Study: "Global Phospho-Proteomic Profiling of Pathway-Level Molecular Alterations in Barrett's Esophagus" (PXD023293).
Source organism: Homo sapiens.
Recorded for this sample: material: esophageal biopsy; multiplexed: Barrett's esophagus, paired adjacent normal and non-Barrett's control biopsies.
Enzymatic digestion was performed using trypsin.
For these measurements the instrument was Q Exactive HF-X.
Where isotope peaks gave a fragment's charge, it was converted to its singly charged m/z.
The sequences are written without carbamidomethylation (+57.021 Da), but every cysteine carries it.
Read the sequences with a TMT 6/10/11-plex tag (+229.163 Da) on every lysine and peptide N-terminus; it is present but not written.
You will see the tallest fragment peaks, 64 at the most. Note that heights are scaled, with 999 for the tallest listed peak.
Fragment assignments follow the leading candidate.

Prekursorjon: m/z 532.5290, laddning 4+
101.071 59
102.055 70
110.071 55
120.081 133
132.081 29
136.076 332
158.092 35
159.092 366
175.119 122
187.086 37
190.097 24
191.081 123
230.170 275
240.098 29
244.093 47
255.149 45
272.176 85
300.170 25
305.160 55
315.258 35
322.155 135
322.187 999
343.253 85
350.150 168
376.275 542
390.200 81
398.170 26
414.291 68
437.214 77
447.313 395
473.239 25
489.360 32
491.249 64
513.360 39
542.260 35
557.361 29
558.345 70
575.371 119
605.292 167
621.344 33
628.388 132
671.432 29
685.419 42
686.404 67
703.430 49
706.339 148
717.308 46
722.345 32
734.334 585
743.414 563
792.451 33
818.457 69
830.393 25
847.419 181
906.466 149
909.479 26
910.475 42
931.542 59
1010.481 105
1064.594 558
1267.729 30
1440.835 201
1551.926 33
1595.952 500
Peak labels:
y1 +K 376.275
y2 +A 447.313
y3 +Q 575.371
y4 +Q 703.430
y5 +D 818.457
y6 +L 931.542
b1 +C 390.200
b2 +T 491.249
b3 +N 605.292
b4 +E 734.334
b5 +L 847.419
b6 +Y 1010.481
y3-H2O 557.361
y3-NH3 558.345
y4-H2O 685.419
y4-NH3 686.404
b2-H2O 473.239
b4-NH3 717.308
b5-NH3 830.393
a4 706.339
imm(Q) 101.071
imm(E) 102.055
imm(Y) 136.076
imm(W) 159.092
whole tag 230.170
Best match: CTNELYWLDQQAK, near certain
PTMs: only the fixed ones
Calculated mass: 2126.0872 Da
Bonds covered: 12 of 12
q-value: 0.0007
Protein match: Periplakin (PPL, O60437)
Measured neutral mass: 2126.087 Da
Residues the ladder does not order: none